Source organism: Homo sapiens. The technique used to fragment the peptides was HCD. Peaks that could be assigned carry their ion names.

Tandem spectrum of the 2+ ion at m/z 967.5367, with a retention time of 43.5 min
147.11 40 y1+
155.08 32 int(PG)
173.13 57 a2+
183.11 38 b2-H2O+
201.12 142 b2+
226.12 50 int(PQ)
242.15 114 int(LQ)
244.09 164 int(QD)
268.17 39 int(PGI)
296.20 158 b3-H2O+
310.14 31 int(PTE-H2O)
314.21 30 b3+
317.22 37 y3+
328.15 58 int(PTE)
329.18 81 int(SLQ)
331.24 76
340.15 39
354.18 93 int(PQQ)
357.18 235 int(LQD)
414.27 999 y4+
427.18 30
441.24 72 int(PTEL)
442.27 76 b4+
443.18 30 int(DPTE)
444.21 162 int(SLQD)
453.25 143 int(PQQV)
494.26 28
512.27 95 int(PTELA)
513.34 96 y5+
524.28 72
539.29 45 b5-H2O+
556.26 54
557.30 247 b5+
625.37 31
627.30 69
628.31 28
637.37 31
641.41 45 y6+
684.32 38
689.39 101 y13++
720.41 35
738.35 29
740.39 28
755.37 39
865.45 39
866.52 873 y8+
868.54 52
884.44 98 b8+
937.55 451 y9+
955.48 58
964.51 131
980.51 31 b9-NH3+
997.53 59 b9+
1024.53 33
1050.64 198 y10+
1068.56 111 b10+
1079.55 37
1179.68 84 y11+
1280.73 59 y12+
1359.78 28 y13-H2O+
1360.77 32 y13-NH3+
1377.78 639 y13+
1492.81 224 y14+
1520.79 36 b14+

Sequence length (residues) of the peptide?
It has 18 residues.

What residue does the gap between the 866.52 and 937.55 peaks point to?
A residue mass of 71.04, that of alanine (A), matches the observed gap of 71.03.

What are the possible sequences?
{"ISLQDPTELAPQQVPGIK": "99%"}

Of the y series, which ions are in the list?
y1, y3, y4, y5, y6, y8, y9, y10, y11, y12, y13 and y14.